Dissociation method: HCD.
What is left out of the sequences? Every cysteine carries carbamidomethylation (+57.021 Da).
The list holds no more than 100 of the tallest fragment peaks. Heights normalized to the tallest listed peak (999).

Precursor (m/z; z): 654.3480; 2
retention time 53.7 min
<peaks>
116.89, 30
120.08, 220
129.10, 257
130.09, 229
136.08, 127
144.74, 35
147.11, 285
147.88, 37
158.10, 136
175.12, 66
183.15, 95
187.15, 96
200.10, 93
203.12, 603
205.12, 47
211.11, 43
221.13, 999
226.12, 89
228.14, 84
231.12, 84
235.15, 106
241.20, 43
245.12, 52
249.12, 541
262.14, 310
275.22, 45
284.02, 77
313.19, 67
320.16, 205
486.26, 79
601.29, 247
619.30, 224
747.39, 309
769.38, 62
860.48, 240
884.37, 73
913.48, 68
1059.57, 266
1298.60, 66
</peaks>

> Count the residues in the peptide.
The peptide is 11 residues long.

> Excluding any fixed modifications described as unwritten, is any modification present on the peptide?
No, there is none to report.

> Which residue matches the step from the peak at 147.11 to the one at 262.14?
The residue matching the gap of 115.03 is aspartate (D), residue mass 115.03.

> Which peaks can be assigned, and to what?
y1 = 147.11, y2 = 262.14, y5 = 619.30, y6 = 747.39, y7 = 860.48, y9 = 1059.57, b2 = 249.12, b3 = 320.16, y1-18 = 129.10, y1-17 = 130.09, y2-17 = 245.12, y5-18 = 601.29, y8-17^2 = 486.26, a2 = 221.13, internal AQ = 200.10, internal AQL = 313.19, imm(F) = 120.08

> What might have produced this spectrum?
TFAQLKEEVDK
Confidence: almost certain, 99%

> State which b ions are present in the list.
b2 and b3.

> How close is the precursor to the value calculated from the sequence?
Calculated m/z 654.3457 implies an error of +3.5 ppm.

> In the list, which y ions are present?
y1, y2, y5, y6, y7 and y9.

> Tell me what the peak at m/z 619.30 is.
That peak, m/z 619.30, is y5: the last 5 residues (EEVDK), charge 1+.